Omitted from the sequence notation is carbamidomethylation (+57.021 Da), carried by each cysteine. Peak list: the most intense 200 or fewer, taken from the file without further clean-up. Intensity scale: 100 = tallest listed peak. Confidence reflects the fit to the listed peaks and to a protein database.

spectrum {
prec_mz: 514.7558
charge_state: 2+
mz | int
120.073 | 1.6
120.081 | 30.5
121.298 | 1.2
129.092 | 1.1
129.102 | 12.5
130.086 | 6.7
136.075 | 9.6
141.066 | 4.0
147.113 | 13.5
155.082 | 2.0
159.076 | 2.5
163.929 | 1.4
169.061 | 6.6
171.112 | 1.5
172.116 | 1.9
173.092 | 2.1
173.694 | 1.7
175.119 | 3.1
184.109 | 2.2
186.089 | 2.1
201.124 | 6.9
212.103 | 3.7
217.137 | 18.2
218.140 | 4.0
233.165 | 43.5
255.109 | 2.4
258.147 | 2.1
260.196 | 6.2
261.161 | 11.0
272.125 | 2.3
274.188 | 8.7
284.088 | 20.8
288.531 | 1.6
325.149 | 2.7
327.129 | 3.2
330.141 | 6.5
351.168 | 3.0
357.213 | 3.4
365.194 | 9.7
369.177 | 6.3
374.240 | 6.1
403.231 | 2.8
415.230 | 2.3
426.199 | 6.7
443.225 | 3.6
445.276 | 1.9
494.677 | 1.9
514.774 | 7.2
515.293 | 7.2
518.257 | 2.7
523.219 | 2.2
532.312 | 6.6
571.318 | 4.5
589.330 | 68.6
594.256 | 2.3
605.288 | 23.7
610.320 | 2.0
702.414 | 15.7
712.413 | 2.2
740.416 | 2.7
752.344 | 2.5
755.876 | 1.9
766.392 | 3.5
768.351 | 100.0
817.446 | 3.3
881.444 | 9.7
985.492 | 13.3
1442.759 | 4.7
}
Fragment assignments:
imm. F	120.081
imm. Y	136.075
y1	175.119
a2	233.165
b2	261.161
y2	274.188
y3	403.231
y4	518.257
y5	605.288
y6	768.351
y7	881.444
Potential peptides:
1) FLYSDEVR, 0.99
Molecular formula: C47H69N11O15 | Monoisotopic mass: 1027.4975 Da | Error: -0.4 ppm | Matched intensity: 42% | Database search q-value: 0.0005 | Taxon: Trichoplusia ni | Measured neutral mass: 1027.497 Da | Order not shown by the fragments: none

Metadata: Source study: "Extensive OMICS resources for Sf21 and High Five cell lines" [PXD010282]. Organisms in this study: Spodoptera frugiperda and Trichoplusia ni. Sample conditions: strain: High Five; material: cells; extract: tryptic peptides, high pH reversed-phase prefractionated; method: MaxQuant Andromeda peak list, HCD FTMS. For digestion, trypsin was used. The peak lists were processed by MaxQuant, which moves fragments of known charge to their 1+ m/z.